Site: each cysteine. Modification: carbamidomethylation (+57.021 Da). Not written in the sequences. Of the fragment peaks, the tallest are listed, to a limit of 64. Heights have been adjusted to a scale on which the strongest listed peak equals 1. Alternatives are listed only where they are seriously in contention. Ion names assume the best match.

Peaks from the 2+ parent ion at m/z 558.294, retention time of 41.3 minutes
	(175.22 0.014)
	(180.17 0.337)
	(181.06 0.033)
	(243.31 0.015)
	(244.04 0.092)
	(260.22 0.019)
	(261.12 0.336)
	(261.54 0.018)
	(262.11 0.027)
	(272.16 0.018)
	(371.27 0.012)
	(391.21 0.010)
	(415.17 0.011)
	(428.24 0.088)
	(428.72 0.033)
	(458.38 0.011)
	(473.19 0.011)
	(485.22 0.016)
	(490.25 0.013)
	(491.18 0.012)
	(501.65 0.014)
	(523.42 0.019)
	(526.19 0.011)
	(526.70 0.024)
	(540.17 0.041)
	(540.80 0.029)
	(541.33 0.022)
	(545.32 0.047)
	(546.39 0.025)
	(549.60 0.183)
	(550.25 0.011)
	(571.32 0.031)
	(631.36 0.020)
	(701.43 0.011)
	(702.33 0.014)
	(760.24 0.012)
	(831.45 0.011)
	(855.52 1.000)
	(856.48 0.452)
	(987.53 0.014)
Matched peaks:
| m/z | ion |
|---|---|
| 371.27 | y(3) |
| 545.32 | y(5) |
| 855.52 | y(9) |
| 428.24 | y(9)^2+ |
| 261.12 | b(2) |
| 571.32 | b(6) |
| 244.04 | b(2)-NH3 |
| 549.60 | precursor-H2O^2+ |
| 856.48 | y(9) iso1 |
Best candidate: IM(+15.99)PGGVSSPVR
Chance of being right: 99%
Modified residues: oxidation on M2 | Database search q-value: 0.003 | Protein: glutamate-1-semialdehyde 2,1-aminomutase (AB1Y20_012004, A0AB34IPD1) | Protein positions: 49-59 | Taxon: Prymnesium parvum | Precursor neutral mass: 1114.573 Da

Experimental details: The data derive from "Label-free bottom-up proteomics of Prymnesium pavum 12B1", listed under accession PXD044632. The material is from Prymnesium parvum. Conditions of this sample: strain: 12B1; material: lyophilized cell pellet; extract: tryptic peptides (urea/SDS lysate). The protease here was trypsin. The spectra come from Orbitrap Fusion, and fragmentation was by CID. The fragment scans are low resolution (about ±0.5 m/z).